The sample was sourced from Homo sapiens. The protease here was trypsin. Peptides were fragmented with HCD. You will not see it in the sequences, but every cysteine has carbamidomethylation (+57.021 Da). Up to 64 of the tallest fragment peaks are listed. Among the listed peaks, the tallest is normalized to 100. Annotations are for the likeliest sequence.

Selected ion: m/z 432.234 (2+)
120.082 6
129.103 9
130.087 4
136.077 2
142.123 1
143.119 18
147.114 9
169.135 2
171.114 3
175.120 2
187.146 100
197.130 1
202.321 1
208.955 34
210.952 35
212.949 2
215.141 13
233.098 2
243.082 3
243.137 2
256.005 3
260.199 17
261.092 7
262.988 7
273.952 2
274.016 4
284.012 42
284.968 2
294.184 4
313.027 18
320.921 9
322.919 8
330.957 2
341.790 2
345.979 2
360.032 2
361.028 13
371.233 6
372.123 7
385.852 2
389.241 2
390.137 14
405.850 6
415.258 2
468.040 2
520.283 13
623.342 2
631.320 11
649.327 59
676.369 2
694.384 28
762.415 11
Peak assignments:
y1-18: 129.103
y1-17: 130.087
y1: 147.114
a2: 187.146
b2-18: 197.130
b2: 215.141
internal EM-28: 233.098
internal EM-18: 243.082
internal LE: 243.137
y2: 260.199
internal EM: 261.092
y3-18: 371.233
internal EME-18: 372.123
y3: 389.241
internal EME: 390.137
y4: 520.283
y5-18: 631.320
y5: 649.327
y6: 762.415
Interpretation: TLEMELK
Match confidence: 99%
Next best: none
PTMs: none | Chemical formula: C37H66N8O13S | Calculated mass: 862.4470 Da | Share of listed intensity explained: 52% | Source protein: Centrosomal protein of 290 kDa (CEP290, O15078) | Position in protein: 1318-1324 | Protein's organism: Homo sapiens | Observed mass: 862.453 Da